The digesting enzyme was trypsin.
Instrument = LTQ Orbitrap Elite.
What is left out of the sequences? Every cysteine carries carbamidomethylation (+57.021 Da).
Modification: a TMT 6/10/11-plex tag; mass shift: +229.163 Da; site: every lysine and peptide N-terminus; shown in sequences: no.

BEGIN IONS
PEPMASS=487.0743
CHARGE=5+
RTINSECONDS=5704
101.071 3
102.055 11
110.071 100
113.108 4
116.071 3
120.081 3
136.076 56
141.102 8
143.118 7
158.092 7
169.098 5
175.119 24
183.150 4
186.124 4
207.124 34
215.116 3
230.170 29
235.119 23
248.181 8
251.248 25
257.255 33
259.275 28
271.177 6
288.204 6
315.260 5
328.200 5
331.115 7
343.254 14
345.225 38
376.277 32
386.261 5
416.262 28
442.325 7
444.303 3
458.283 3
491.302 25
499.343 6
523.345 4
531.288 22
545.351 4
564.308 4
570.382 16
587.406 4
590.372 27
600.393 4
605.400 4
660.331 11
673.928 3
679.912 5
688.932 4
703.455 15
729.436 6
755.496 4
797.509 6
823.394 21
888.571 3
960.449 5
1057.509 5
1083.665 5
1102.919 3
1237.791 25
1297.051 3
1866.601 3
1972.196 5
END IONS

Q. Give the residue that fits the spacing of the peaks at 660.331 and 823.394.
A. Observed difference: 163.063. Matching residue: tyrosine (Y). Residue mass: 163.063.

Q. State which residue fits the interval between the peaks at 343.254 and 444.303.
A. It works out to 101.049, which fits threonine (T) (residue mass 101.048).

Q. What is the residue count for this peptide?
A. Length: 19 residues.

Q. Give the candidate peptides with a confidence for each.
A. LTTLRPIVNHPHYEDAGLR
Reliability: confident, 99%

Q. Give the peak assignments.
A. 102.06 is immonium E; 110.07 is immonium H; 136.08 is immonium Y; 158.09 is y1-NH3; 175.12 is y1; 207.12 is int(HP-CO); 230.17 is whole tag; 235.12 is int(HP); 271.18 is y2-NH3; 288.20 is y2; 315.26 is a1; 328.20 is y3-NH3; 343.25 is b1; 345.23 is y3; 416.26 is y4; 444.30 is b2; 491.30 is b11^3; 531.29 is y5; 545.35 is b3; 660.33 is y6; 797.51 is b5-NH3; 823.39 is y7; 960.45 is y8; 1057.51 is y9; 1237.79 is b9

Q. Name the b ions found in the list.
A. b1, b2, b3, b9 and b11.

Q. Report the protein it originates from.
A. Uncharacterized protein (MGAL_10B077432, A0A8B6EHV2), residues 15 to 33.